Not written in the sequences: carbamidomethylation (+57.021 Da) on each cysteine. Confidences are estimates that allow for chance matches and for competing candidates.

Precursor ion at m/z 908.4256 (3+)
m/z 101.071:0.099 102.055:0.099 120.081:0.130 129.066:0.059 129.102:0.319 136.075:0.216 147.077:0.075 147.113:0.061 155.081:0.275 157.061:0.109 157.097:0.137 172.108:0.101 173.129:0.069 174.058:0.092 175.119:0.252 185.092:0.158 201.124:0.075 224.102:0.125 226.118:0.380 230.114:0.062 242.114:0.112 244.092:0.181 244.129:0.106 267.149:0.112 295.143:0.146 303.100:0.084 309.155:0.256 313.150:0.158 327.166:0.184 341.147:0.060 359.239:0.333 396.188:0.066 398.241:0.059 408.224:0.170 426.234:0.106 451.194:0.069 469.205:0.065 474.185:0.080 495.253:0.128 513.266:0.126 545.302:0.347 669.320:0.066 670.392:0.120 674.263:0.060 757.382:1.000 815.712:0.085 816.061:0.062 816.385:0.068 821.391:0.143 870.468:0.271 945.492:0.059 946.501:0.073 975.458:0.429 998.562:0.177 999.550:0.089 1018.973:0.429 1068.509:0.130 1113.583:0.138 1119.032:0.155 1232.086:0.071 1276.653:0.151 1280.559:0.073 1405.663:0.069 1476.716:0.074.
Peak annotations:
| m/z | ion |
|---|---|
| 175.12 | y1 +R |
| 359.24 | y3 +LA |
| 545.30 | y5 +AD |
| 757.38 | y7 +PD |
| 870.47 | y8 +L |
| 998.56 | y9 +K |
| 1113.58 | y10 +D |
| 1276.65 | y11 +Y |
| 975.46 | y18(2+) |
| 1018.97 | y19(2+) +S |
| 1068.51 | y20(2+) +V |
| 1119.03 | y21(2+) +T |
| 821.39 | y24(3+) +PGA |
| 157.06 | b2-H2O |
| 244.09 | b3-H2O |
| 341.15 | b4-H2O |
| 469.21 | b6-H2O |
| 669.32 | b8-H2O |
| 147.08 | a2 |
| 101.07 | internal GA-CO |
| 129.07 | internal GA |
| 155.08 | internal PG |
| 157.10 | internal SP-CO |
| 173.13 | internal TV-CO |
| 185.09 | internal SP |
| 201.12 | internal TV |
| 224.10 | internal SPG-H2O |
| 226.12 | internal PGA |
| 230.11 | internal GAT |
| 242.11 | internal SPG |
| 244.13 | internal DK |
| 313.15 | internal SPGA |
| 327.17 | internal PGAT |
| 426.23 | internal PGATV |
| 474.19 | internal PSSSD |
| 513.27 | internal PGATVS |
| 102.06 | Imm-E |
| 136.08 | Imm-Y |
Sequence: SSSPGATVSPSSSDAEYDKLPDADLAR (99%)
Molecular formula: C113H179N31O47; Monoisotopic mass: 2722.2570 Da; Intensity explained: 73%; Cleavages seen: 13 of 26; Taxon: Homo sapiens; Neutral mass: 2722.255 Da

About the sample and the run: In terms of species, the sample is from Homo sapiens. Sample details: run type: fraction series; material: post-mortem brain tissue; clinical group: dementia; fraction: ERLIC fraction 12. Precursors were fragmented using HCD.